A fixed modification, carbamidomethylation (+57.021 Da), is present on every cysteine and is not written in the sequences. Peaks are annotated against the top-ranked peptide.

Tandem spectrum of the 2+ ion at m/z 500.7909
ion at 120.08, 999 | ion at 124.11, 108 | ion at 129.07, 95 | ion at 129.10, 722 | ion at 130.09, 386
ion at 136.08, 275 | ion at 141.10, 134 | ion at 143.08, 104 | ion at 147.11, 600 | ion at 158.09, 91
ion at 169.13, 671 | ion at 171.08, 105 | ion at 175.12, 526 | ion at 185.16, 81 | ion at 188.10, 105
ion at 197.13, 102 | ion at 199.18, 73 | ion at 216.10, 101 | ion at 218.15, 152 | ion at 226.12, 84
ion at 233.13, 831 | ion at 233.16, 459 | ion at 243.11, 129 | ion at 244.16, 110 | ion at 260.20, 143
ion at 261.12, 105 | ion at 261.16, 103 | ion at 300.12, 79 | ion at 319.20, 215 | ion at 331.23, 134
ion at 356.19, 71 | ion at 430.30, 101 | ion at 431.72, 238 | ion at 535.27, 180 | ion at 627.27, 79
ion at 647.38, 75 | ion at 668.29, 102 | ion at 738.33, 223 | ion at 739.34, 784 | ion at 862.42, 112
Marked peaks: 147.11 y1; 260.20 y2; 331.23 y3; 430.30 y4; 216.10 b2; 129.10 y1-H2O; 130.09 y1-NH3; 188.10 a2
Best match: NTNQIVAIK 0.99
Theoretical neutral mass: 999.5713 Da | Intensity explained: 23% | Bond coverage: 5 of 8 | Taxon: Mus musculus

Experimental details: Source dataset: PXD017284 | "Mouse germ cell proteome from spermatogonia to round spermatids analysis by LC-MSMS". Sample source (organism): Mus musculus. Conditions of this sample: material: male germ cells; fraction: fraction 3. enzyme=trypsin. Setup: Q Exactive HF, HCD.